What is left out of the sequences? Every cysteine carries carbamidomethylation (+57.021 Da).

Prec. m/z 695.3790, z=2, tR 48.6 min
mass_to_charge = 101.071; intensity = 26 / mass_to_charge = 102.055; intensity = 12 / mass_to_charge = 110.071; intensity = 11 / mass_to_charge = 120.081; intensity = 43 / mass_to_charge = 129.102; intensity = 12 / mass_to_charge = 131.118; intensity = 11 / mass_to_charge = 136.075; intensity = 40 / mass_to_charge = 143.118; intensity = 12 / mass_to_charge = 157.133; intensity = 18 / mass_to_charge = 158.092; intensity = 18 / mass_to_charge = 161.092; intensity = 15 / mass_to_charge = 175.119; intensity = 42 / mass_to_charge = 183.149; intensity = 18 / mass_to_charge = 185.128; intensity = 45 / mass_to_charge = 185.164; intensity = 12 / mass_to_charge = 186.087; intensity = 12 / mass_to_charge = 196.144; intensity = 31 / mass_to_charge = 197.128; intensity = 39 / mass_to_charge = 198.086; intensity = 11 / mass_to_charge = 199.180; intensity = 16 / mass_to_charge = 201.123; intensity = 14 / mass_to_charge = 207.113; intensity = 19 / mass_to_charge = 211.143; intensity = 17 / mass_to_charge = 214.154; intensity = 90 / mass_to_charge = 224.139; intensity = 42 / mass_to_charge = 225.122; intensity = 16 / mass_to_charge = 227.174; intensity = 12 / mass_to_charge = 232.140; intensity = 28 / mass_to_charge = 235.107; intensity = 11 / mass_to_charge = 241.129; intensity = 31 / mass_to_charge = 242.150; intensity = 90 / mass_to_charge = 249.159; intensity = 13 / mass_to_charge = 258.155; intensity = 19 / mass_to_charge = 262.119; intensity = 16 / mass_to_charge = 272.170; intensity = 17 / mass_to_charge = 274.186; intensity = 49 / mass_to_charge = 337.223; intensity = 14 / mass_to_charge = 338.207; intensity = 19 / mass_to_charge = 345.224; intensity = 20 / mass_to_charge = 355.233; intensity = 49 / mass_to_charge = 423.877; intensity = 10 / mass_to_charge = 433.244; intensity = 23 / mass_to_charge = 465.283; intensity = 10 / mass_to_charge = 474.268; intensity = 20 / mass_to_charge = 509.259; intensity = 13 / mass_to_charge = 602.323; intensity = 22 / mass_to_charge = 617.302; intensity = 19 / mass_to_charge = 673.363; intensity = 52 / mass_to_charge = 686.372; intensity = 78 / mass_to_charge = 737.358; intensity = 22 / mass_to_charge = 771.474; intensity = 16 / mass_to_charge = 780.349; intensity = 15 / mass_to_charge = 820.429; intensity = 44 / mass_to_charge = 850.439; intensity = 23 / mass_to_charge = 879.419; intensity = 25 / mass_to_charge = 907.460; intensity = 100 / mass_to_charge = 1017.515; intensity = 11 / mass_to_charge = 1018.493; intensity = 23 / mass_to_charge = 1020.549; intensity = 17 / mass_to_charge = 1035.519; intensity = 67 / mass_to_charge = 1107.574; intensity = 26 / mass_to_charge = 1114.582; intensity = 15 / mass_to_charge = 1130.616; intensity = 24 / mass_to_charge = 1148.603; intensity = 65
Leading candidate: QLLQSFAQELGR (confident)
PTMs: none
Elemental formula: C61H100N18O19
Monoisotopic mass: 1388.7412 Da
Error: +1.6 ppm
Share of listed intensity explained: 61%
Backbone bonds with an ion: 10 of 11
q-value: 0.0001
Measured neutral mass: 1388.743 Da
Assigned peaks: 175.119 y1 +R | 232.140 y2 +G | 345.224 y3 +L | 474.268 y4 +E | 602.323 y5 +Q | 673.363 y6 +A | 820.429 y7 +F | 907.460 y8 +S | 1035.519 y9 +Q | 1148.603 y10 +L | 242.150 b2 +QL | 355.233 b3 +L | 158.092 y1-NH3 | 1017.515 y9-H2O | 1018.493 y9-NH3 | 509.259 y9-H2O++ | 224.139 b2-H2O | 225.122 b2-NH3 | 337.223 b3-H2O | 338.207 b3-NH3 | 465.283 b4-H2O | 101.071 a1 | 214.154 a2 | 686.372 p-H2O++ | 199.180 internal LL-CO | 207.113 internal SF-CO | 227.174 internal LL | 235.107 internal SF | 102.055 Imm-E | 120.081 Imm-F

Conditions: The sample is from Arabidopsis thaliana. Recorded for this sample: material: anthers; time: flower stage 12-15; genotype: wild type; extract: anti-FLAG immunoprecipitation. The digest was prepared with trypsin. MS2 spectra: HCD, acquired on LTQ.